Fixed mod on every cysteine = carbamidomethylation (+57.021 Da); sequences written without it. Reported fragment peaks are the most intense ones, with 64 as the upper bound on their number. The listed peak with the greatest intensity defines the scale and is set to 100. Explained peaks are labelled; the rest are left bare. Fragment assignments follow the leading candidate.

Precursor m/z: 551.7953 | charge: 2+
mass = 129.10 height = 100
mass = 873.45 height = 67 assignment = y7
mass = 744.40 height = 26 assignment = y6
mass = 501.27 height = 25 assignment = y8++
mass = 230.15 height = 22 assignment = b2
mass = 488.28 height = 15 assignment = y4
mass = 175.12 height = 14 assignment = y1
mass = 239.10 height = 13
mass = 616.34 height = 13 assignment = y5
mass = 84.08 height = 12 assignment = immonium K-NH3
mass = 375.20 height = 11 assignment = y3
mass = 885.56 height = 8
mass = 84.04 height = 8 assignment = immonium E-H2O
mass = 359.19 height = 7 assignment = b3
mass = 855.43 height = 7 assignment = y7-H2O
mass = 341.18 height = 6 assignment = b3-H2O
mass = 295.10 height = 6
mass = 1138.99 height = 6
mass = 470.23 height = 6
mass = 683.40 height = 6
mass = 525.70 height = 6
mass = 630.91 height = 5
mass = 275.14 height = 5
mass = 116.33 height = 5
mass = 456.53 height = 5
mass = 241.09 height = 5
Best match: TKEQQLAER, probability 99%
Molecular formula: C45H79N15O17
Precursor error: -1.6 ppm
Share of listed intensity explained: 57%
Protein match: PTS system MurNAc-GlcNAc-specific EIIBC component (SAV0192, Q99X29)
Location: 2-10
Taxon: Staphylococcus aureus
Stretches of unproven order: A7-E8

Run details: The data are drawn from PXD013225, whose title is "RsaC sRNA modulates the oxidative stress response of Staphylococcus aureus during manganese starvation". Source organism: Staphylococcus aureus. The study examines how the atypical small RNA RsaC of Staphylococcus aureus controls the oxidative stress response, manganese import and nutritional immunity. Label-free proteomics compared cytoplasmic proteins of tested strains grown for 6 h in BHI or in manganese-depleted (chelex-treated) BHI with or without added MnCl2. Experimental condition: material: cytoplasmic proteins; method: label-free nanoLC-MS/MS. Protease: trypsin.